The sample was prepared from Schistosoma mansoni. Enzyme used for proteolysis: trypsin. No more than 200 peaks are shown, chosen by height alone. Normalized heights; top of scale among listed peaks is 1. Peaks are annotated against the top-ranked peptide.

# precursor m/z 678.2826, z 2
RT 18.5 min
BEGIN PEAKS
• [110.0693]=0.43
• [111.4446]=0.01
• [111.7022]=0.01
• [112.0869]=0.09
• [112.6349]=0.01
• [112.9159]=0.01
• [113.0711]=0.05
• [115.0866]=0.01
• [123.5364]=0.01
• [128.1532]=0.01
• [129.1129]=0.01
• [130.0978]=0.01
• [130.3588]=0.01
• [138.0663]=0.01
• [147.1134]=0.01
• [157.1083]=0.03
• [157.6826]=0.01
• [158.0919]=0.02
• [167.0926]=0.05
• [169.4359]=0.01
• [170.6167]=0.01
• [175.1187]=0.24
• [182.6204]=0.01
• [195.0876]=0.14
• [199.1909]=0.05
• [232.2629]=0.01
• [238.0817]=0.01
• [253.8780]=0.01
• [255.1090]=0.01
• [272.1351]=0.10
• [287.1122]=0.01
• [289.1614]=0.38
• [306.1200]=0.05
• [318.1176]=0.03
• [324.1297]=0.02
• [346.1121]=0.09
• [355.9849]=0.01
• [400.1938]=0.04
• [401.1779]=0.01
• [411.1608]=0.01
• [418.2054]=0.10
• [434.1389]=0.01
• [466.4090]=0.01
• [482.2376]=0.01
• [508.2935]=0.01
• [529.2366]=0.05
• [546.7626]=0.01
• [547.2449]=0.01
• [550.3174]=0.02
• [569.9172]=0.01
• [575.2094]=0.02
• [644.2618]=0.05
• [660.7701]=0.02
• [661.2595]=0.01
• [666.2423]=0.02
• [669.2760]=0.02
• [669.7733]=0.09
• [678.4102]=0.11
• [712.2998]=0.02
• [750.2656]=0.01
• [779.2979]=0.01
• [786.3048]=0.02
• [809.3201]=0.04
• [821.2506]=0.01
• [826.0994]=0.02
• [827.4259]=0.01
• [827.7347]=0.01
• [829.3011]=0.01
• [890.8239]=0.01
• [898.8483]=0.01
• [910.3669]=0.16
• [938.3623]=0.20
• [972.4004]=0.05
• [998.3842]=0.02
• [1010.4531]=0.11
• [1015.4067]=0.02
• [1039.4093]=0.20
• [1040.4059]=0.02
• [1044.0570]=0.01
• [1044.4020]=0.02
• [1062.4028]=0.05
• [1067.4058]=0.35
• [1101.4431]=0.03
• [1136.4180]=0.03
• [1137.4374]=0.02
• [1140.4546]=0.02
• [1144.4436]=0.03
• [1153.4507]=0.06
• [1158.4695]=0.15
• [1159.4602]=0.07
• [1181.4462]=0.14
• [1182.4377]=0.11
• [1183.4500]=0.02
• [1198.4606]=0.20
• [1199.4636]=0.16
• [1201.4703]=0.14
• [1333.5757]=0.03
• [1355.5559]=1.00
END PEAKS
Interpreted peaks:
- 175.12: y1
- 289.16: y2
- 418.21: y3
- 547.24: y4
- 1010.45: y8
- 195.09: b2
- 346.11: b3
- 809.32: b7
- 938.36: b8
- 1067.41: b9
- 1181.45: b10
- 157.11: y1-H2O
- 158.09: y1-NH3
- 272.14: y2-NH3
- 400.19: y3-H2O
- 401.18: y3-NH3
- 529.24: y4-H2O
- 644.26: y5-NH3
- 1144.44: y9-NH3
- 1201.47: y10-NH3
- 167.09: a2
- 318.12: a3
- 910.37: a8
- 1039.41: a9
- 1153.45: a10
- 669.28: p-H2O++
- 669.77: p-NH3++
- 1355.56: p
- 110.07: H immonium
- 112.09: R-NH3 immonium
- 129.11: R immonium
- 1040.41: a9 M+1
Candidate: HGESVYNEENR, carrying a sodium ion in place of a proton (+21.982 Da) at an undetermined site
Conf.: fairly confident
From protein: 2,3-bisphosphoglycerate-dependent phosphoglycerate mutase (Smp_096760, G4VJD5) | Protein positions: 11-21